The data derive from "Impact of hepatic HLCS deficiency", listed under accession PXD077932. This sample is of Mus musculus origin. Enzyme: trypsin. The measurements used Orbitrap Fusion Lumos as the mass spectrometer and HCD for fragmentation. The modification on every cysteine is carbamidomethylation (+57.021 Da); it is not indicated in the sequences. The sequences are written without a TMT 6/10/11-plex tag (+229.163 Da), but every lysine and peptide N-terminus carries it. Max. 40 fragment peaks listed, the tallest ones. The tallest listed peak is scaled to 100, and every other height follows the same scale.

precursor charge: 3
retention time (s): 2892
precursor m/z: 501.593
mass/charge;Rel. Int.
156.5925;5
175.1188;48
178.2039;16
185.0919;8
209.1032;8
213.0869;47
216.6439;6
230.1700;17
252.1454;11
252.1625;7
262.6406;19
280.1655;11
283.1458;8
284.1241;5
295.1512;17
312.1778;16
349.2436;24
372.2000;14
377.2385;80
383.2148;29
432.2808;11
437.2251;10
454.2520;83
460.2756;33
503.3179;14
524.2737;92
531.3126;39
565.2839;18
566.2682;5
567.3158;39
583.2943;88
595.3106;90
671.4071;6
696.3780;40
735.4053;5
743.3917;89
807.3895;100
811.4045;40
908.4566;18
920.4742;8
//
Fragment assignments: 175.1188 (y(1)) | 312.1778 (y(2)) | 156.5925 (y(2)²⁺) | 383.2148 (y(3)) | 454.2520 (y(4)) | 583.2943 (y(5)) | 696.3780 (y(6)) | 811.4045 (y(7)) | 908.4566 (y(8)) | 377.2385 (b(1)) | 524.2737 (b(2)) | 595.3106 (b(3)) | 807.3895 (b(5)) | 920.4742 (b(6)) | 295.1512 (y(2)-NH3) | 437.2251 (y(4)-NH3) | 565.2839 (y(5)-H2O) | 566.2682 (y(5)-NH3) | 283.1458 (y(5)-H2O²⁺) | 460.2756 (b(2)-CH4SO) | 531.3126 (b(3)-CH4SO) | 743.3917 (b(5)-CH4SO) | 349.2436 (a(1)) | 567.3158 (a(3)) | 185.0919 (int(PD-CO)) | 209.1032 (int(AH)) | 213.0869 (int(PD)) | 284.1241 (int(APD)) | 230.1700 (whole tag)
Potential peptides:
1. FM[+15.9949]APDIEAAHR | 99%
Calculated monoisotopic mass: 1501.7550 Da
Backbone bonds with an ion: 10 of 10
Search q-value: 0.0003
Species: Mus musculus
Neutral mass: 1501.757 Da
Residues the ladder does not order: none